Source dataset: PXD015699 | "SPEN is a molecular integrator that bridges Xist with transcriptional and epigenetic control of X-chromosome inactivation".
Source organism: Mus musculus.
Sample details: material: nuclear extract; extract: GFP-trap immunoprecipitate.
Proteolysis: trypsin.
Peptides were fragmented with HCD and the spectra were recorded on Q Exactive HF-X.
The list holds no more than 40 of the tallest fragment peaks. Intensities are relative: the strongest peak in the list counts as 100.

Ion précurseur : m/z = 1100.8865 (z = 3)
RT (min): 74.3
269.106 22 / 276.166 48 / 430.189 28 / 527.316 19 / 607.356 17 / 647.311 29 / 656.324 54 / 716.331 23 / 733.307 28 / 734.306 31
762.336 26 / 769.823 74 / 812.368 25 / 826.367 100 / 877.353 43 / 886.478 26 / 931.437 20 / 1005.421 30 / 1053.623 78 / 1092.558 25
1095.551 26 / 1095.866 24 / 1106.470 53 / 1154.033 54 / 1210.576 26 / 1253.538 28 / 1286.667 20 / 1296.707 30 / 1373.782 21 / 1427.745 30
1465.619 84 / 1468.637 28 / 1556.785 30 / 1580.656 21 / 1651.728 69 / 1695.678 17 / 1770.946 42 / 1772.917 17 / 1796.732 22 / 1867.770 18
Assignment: LSQTSNVDKEEEAVTIEMNEPVHLTFALR
Certainty: 90%
Formula: C142H230N38O50S | Monoisotopic mass: 3299.6344 Da | Protein match: Proliferating cell nuclear antigen (Pcna, P17918) | Location: 182-210 | Neutral mass: 3299.638 Da | Order not fixed by the main ion series: L1-A13, T15-I16, N19-E20, P21-L24, T25-R29
Interpreted peaks:
527.316	y9 2+
607.356	y5
716.331	b13 2+
1053.623	y9
1296.707	y11
1427.745	y12
1556.785	y13
1770.946	y15